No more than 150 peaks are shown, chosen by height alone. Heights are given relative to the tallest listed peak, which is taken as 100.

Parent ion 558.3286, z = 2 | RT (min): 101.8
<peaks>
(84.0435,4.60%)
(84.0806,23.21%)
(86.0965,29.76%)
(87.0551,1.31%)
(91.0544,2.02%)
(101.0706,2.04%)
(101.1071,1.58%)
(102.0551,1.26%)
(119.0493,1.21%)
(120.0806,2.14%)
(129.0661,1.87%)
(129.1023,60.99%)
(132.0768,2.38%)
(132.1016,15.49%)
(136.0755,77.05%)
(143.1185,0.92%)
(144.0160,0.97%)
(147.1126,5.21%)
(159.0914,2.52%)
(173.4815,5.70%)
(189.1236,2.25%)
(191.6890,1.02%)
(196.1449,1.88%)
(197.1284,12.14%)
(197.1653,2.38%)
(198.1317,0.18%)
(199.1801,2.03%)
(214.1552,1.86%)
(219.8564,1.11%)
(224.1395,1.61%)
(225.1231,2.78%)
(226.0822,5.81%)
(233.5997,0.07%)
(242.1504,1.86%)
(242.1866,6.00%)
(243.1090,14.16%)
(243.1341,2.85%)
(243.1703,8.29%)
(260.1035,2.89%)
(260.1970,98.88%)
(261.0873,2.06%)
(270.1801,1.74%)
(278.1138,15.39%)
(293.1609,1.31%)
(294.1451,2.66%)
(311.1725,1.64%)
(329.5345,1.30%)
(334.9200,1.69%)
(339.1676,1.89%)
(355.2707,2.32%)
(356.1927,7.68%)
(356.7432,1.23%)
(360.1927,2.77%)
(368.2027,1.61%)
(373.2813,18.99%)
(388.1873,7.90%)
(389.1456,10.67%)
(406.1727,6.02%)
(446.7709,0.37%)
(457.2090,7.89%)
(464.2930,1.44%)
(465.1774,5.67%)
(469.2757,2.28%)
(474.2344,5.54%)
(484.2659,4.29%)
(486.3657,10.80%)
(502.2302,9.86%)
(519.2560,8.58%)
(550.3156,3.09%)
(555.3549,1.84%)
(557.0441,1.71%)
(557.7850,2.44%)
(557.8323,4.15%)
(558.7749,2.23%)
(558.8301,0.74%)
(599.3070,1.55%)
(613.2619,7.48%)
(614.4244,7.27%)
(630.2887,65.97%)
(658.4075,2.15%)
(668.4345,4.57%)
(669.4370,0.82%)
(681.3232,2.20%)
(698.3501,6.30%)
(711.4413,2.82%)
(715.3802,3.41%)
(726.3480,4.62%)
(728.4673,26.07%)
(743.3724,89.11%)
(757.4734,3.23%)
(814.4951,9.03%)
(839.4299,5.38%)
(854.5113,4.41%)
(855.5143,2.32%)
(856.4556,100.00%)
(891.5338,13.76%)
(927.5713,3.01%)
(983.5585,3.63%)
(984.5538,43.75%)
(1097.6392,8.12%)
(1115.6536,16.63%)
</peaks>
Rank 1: [-17.0265]-QLYNQIIKL
Confidence: confident
Elemental formula: C53H86N12O14 | Calculated monoisotopic mass: 1114.6386 Da | Intensity explained: 78% | Backbone bonds with an ion: 7 of 8 | Protein match: Signal recognition particle subunit SRP72 (SRP72, O76094) | Location: 247-255 | Organism: Homo sapiens | Residues the ladder does not order: Q1-L2
Explained peaks: 856.4556 b7 | 260.1970 y2 | 743.3724 b6 | 136.0755 imm(Y) | 630.2887 b5 | 984.5538 b8 | 86.0965 imm(L/I) | 728.4673 y6 | 84.0806 imm(K-NH3) | 373.2813 y3 | 1115.6536 precursor | 132.1016 y1 | 278.1138 YN internal | 243.1090 NQ internal | 891.5338 y7 | 197.1284 a2 | 486.3657 y4 | 502.2302 b4 | 519.2560 LYNQ internal | 243.1703 y2-NH3 | 388.1873 b3 | 356.1927 NQI internal | 613.2619 b5-NH3 | 614.4244 y5 | 406.1727 YNQ internal | 242.1866 y2-H2O | 474.2344 a4 | 839.4299 b7-NH3 | 726.3480 b6-NH3 | 84.0435 a1 | 484.2659 b8-NH3++ | 715.3802 a6 | 711.4413 y6-NH3 | 225.1231 b2 | 360.1927 a3 | 355.2707 y3-H2O | 469.2757 NQII internal | 101.0706 imm(Q) | 214.1552 QI-CO internal | 242.1504 QI internal | 101.1071 imm(K) | 87.0551 imm(N) | 198.1317 a2 isotope
Apparently also in the isolation window: KVLDVLWEL, charge 2, m/z 557.83; its peaks: 555.3549 b5 | 668.4345 b6 | 854.5113 b7 | 983.5585 b8

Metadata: Organism: Homo sapiens. The sample: run type: fraction series; strain: SK-N-MC expressing HLA-A*02:01; material: cells; health: Ewing sarcoma; treatment: untreated; extract: HLA class I peptides (bb7.2 immunoprecipitation); fraction: 7. Undigested sample; no protease applied. Measured on Orbitrap Fusion.